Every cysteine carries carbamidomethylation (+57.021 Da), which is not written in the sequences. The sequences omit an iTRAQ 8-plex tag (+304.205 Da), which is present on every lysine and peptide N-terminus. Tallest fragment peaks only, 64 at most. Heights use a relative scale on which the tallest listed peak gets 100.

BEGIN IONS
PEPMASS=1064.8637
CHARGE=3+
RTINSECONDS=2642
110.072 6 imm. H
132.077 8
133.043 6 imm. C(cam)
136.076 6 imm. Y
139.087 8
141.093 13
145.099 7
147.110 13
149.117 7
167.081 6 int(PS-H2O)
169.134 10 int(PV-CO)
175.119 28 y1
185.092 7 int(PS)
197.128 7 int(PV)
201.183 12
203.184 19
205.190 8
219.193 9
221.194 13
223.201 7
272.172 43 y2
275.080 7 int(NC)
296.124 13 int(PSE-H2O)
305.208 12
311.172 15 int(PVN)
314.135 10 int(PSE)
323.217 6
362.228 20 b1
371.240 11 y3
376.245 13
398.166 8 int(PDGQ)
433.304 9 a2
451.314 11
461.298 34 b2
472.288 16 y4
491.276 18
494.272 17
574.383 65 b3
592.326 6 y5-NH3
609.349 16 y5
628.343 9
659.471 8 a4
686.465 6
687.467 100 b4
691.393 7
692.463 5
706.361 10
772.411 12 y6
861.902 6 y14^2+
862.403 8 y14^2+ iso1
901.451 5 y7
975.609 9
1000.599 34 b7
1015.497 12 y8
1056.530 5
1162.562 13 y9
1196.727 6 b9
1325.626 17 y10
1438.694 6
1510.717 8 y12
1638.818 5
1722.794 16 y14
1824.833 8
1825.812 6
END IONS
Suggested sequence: GVLLPSEPVNCPDGQYFNEYHTVPR, confident, 99%
Molecular formula: C136[13C]7H214N37[15N]O43S; Calculated monoisotopic mass: 3191.5653 Da; Precursor mass error: +1.2 ppm; From protein: Chitin-binding type-2 domain-containing protein (C7M84_008580, A0A3R7PPG5); Residues: 55-79; Organism: Penaeus vannamei; Neutral mass: 3191.569 Da; Specificity: one end was not made by the enzyme; Order not fixed by the main ion series: P5-E7, P8-V9, N10-C11, P12-D13, G14-Q15

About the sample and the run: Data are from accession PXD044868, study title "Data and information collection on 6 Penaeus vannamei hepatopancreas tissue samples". The analysed material came from Penaeus vannamei. Sample details: material: hepatopancreas; treatment: white spot syndrome virus infection; time: 12 h post infection. Enzyme used for proteolysis: trypsin. Mass spectrometer: Q Exactive HF.